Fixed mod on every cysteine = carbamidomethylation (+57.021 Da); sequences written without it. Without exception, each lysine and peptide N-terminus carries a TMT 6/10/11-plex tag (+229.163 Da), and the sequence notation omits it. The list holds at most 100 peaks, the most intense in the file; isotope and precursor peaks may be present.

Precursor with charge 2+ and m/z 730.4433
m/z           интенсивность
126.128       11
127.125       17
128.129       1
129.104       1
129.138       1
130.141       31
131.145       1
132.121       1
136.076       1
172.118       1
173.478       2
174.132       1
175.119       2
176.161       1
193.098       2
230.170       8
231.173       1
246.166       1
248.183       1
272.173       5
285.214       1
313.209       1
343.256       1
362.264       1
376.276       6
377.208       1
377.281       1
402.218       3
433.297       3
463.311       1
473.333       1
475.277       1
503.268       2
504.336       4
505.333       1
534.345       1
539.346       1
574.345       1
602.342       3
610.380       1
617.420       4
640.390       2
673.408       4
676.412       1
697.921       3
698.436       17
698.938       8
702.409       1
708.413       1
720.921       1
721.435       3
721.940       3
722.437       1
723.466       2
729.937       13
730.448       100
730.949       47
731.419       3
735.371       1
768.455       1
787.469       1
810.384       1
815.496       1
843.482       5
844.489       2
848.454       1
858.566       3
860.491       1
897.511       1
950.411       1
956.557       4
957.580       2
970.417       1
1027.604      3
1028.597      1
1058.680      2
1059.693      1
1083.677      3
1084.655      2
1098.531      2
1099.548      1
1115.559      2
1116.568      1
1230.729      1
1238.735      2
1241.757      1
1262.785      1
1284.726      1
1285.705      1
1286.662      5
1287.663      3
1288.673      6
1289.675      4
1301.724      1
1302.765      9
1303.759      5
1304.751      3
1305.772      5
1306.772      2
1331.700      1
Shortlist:
1. GDTVQIIAGK	fairly confident
Intensity explained: 63% | Source protein: KOW domain-containing protein (CHLRE_16g652550v5, A8J9D9) | Location: 73-82 | Taxon: Chlamydomonas reinhardtii | Precursor neutral mass: 1458.872 Da | Stretches of unproven order: G1-D2, Q5-I6
What each peak is:
m/z 376.276: y1
m/z 433.297: y2
m/z 504.336: y3
m/z 617.420: y4
m/z 858.566: y6
m/z 1058.680: y8
m/z 402.218: b2
m/z 503.268: b3
m/z 602.342: b4
m/z 843.482: b6
m/z 956.557: b7
m/z 1027.604: b8
m/z 475.277: a3
m/z 574.345: a4
m/z 721.435: prec-18(2+)
m/z 721.940: prec-17(2+)
m/z 730.448: prec(2+)
m/z 230.170: tag ion
m/z 126.128: reporter ion
m/z 127.125: reporter ion
m/z 128.129: reporter ion
m/z 129.138: reporter ion
m/z 130.141: reporter ion
m/z 131.145: reporter ion
m/z 231.173: tag ion M+1
m/z 377.281: y1 M+1
m/z 722.437: prec-17(2+) M+1
m/z 730.949: prec(2+) M+1
m/z 844.489: b6 M+1
m/z 1059.693: y8 M+1

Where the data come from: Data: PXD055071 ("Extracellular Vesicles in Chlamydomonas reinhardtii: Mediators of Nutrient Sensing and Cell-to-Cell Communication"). The material is from Chlamydomonas reinhardtii. Sample conditions: material: extracellular vesicles from culture medium. The digestion used trypsin. Instrument and fragmentation method: Orbitrap Fusion, HCD.